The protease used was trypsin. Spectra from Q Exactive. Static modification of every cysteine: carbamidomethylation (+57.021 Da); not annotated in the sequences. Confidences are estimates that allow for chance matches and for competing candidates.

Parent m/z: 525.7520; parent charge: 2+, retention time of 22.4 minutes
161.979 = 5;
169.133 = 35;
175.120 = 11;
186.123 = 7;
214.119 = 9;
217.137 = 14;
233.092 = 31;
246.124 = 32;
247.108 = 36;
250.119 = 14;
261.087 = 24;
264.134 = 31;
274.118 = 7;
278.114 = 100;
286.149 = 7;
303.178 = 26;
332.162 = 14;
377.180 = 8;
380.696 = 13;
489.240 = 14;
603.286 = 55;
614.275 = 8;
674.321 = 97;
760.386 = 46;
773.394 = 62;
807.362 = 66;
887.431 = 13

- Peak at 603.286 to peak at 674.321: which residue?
  Gap: 71.035 | Match: alanine (A) | Residue mass: 71.037

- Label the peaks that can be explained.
  278.114 b_2, 674.321 y_6, 773.394 y_7, 603.286 y_5, 303.178 y_2, 261.087 b_2-NH3, 489.240 y_4, 250.119 a_2, 887.431 y_8, 175.120 y_1, 214.119 int. NV, 377.180 b_3, 186.123 int. NV-CO, 286.149 y_2-NH3

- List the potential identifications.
  YNVANGEQR, probability 99%

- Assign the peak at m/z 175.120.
  That peak, m/z 175.120, is y_1: the last residue (R), charge 1+.

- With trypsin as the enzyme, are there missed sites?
  No, none.

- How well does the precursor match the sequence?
  The deviation from the calculated m/z of 525.7518 is +0.4 ppm.

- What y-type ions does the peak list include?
  y1, y2, y4, y5, y6, y7 and y8.